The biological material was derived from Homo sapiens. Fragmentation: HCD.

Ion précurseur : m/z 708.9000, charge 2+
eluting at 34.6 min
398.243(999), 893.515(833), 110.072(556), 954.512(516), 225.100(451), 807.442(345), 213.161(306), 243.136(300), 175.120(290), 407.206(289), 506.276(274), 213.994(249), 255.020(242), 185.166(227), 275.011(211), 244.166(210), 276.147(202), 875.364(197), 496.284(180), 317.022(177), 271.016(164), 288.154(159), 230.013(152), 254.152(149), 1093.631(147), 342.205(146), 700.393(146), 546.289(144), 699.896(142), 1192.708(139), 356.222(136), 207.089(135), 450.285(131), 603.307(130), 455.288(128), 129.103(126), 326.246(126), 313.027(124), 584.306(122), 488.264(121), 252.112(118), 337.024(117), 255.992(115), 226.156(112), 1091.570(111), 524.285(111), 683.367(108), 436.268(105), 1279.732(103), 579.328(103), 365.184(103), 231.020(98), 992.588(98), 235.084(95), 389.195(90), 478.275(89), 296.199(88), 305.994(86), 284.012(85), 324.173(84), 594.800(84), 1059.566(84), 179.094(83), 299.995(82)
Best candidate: HSVTVPLVGEPGPK
How sure: 99%
Modified residues: none; Error: +5.8 ppm; Matched intensity: 47%; From protein: Vacuolar protein sorting-associated protein 72 homolog (VPS72, Q15906); Species: Homo sapiens; Measured neutral mass: 1415.785 Da; Residues whose order the peaks leave open: P6-V8, G9-E10, P11-G12, P13-K14
Fragment matches: 110.07 imm H; 129.10 y1-H2O; 185.17 LV-CO internal; 207.09 b2-H2O; 213.16 LV internal; 225.10 b2; 226.16 y2-H2O; 244.17 y2; 288.15 SVT internal; 324.17 b3; 398.24 y4; 407.21 b4-H2O; 506.28 b5-H2O; 524.29 b5; 584.31 y6; 699.90 precursor-H2O 2+; 700.39 precursor-NH3 2+; 893.52 y9; 992.59 y10; 1093.63 y11; 1192.71 y12; 1279.73 y13